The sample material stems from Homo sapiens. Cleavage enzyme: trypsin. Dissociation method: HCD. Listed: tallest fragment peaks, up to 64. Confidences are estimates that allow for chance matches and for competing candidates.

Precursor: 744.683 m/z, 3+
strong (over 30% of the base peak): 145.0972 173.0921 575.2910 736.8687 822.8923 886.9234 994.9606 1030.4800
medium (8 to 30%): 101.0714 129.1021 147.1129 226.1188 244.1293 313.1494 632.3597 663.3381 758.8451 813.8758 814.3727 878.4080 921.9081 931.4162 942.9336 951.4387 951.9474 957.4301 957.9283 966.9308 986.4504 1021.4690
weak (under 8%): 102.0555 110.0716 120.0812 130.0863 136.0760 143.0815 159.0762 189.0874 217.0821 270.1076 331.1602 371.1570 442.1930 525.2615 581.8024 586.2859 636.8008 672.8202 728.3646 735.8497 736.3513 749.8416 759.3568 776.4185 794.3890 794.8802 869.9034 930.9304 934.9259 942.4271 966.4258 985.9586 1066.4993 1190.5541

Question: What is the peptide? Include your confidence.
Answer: TAASEQGDFYITGDRARMDK [secure, 99%]

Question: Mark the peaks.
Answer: 173.09 b2, 145.10 a2, 822.89 y14++, 994.96 y17++, 1030.48 y18++, 886.92 y15++, 736.87 y12++, 244.13 b3, 951.95 y16++ iso1, 878.41 y15-NH3++, 951.44 y16++, 101.07 Imm-Q, 814.37 y14-NH3++, 129.10 y1-H2O, 147.11 y1, 1021.47 y18-H2O++, 986.45 y17-NH3++, 942.93 y16-NH3++, 313.15 b4-H2O, 226.12 b3-H2O, 663.34 y11++, 130.09 y1-NH3, 776.42 y6, 217.08 internal SE, 159.08 internal AS, 794.39 y13++, 331.16 b4, 985.96 b18++, 442.19 b5-H2O, 143.08 internal AA, 581.80 y10++, 525.26 y9++, 136.08 Imm-Y, 102.06 Imm-E, 728.36 y12-NH3++, 120.08 Imm-F, 189.09 internal SE-CO

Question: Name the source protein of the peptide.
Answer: Acyl-coenzyme A synthetase ACSM5, mitochondrial (ACSM5, Q6NUN0), residues 442 to 461.

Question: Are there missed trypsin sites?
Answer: It contains 2, located after R15 and R17.

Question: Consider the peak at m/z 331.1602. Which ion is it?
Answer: That peak, m/z 331.1602, is b4: the first 4 residues (TAAS), charge 1+.

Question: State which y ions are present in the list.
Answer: y1, y6, y9, y10, y11, y12, y13, y14, y15, y16, y17 and y18.